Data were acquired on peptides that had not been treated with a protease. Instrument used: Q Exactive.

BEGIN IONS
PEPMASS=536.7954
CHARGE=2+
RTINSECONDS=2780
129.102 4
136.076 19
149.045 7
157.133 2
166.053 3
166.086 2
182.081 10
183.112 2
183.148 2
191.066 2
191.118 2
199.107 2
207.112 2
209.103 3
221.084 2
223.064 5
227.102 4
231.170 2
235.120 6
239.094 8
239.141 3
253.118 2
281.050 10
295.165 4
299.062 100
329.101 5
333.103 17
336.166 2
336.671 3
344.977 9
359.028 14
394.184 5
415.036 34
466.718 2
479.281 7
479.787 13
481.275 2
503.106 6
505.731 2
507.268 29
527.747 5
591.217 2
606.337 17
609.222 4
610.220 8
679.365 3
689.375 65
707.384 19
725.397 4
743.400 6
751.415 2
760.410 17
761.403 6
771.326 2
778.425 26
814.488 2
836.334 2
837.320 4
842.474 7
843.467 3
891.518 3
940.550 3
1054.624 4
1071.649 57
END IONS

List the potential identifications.
HAANIVTAIY (very high)

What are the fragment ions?
689.375 b7-H2O; 507.268 b5; 778.425 b8; 707.384 b7; 136.076 immonium Y; 606.337 b6; 760.410 b8-H2O; 182.081 y1; 761.403 b8-NH3; 394.184 b4; 295.165 y2; 209.103 b2